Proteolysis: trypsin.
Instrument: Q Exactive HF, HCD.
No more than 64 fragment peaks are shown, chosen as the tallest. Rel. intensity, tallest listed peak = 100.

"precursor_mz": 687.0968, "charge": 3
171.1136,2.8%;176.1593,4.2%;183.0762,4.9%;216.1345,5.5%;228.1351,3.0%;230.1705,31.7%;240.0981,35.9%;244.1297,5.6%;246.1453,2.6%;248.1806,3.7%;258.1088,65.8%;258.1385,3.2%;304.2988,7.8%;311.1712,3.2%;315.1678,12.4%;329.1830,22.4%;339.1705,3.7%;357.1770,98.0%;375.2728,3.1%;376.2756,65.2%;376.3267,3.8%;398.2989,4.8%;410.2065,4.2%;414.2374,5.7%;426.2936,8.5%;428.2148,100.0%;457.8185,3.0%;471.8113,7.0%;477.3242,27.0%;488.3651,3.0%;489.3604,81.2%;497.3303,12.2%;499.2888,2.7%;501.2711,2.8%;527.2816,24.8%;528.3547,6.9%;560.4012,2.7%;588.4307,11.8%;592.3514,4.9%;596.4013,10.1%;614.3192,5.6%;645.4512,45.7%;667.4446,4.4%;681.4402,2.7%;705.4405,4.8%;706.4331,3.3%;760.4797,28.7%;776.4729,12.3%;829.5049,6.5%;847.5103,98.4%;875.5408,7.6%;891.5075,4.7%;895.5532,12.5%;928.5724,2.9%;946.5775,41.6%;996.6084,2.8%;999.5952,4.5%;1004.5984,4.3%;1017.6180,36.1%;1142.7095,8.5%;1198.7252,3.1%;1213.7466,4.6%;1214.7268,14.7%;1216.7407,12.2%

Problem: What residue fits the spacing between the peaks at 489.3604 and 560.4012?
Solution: Spacing 71.0408 -> alanine (A), residue mass 71.0371.

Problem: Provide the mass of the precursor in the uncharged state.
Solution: 2058.269 Da, obtained as 3 × (m/z − 1.00728).

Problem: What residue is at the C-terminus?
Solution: That is lysine (K).

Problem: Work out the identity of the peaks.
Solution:
376.2756 y1 +K[+229.1629]
489.3604 y2 +I
560.4012 y3 +A
891.5075 y6 +SDE
1004.5984 y7 +L
471.8113 b4++
528.3547 b5++ +I
1213.7466 y9-NH3
230.1705 intact tag

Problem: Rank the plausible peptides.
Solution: [+229.1629]-K[+229.1629]QNLILSDEAIK[+229.1629] 0.90

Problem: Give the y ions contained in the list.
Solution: y1, y2, y3, y6 and y7.

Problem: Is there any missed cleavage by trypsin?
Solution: The peptide has 1, after K1.